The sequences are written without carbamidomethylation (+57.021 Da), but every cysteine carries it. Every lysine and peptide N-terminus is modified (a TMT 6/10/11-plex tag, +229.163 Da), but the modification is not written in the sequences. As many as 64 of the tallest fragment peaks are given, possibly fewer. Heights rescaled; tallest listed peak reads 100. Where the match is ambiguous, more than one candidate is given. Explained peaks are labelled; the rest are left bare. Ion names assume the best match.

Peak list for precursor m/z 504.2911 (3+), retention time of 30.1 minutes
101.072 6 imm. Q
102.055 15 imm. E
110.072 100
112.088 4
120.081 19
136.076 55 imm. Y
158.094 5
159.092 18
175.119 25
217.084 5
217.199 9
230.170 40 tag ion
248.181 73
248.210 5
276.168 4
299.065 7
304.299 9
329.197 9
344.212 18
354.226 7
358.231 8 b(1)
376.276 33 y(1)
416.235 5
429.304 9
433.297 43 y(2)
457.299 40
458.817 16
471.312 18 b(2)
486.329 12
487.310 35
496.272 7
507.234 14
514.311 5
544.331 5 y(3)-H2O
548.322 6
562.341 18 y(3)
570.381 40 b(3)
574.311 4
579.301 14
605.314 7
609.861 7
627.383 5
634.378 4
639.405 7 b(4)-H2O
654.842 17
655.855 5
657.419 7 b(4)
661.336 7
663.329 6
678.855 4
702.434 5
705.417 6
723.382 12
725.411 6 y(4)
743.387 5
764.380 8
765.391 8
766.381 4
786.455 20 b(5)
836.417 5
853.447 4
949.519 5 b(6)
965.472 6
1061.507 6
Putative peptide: QIVSEYEGK
Reliability: high
Modifications: only the fixed ones; Chemical formula: C62[13C]8H113N13[15N]2O21; Error: +4.6 ppm; Source protein: Coiled-coil domain-containing protein 93 (Ccdc93, Q5BJT7); Position in protein: 288-296; Organism: Rattus norvegicus; Precursor neutral mass: 1509.851 Da; Residues whose order the peaks leave open: none

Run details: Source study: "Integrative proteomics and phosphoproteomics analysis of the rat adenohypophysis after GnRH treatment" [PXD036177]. Species of origin: Rattus norvegicus. Sample details: material: adenohypophysis; multiplexed conditions: negative control and GnRH (gonadorelin) treated. The peptides result from digestion with trypsin. Spectra were recorded on Q Exactive HF using HCD fragmentation.